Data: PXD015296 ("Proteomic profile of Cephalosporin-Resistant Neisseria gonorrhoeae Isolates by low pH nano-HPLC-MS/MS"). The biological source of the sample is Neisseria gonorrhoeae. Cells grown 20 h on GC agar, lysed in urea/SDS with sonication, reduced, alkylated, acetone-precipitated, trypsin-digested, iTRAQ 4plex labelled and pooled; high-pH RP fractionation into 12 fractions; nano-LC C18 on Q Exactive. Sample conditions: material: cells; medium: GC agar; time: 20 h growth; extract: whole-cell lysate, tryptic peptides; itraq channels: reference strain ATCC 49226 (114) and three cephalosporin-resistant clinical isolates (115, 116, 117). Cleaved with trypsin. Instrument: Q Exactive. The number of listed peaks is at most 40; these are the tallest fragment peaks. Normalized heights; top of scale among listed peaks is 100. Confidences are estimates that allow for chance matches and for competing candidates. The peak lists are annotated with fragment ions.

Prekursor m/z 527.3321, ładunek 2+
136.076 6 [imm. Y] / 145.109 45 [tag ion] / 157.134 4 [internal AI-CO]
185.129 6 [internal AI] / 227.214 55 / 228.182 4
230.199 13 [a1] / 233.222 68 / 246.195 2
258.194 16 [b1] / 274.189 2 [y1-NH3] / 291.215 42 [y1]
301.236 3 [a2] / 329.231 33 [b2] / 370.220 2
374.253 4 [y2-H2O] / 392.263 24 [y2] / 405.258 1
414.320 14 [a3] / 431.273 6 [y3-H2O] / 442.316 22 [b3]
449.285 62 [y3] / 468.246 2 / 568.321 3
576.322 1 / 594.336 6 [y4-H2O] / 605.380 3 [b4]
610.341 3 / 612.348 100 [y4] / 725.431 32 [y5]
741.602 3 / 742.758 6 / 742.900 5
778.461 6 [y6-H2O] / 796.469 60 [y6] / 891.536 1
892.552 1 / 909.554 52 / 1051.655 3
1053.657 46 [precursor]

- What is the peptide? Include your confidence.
  [iTRAQ4plex]-IAIYGTK[iTRAQ4plex]
Probability correct: 99%

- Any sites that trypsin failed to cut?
  None present.

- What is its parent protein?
  D-lactate dehydrogenase (ldhA, A0A5K1QF64), residues 3 to 9 (other genes whose proteins hold it: 1).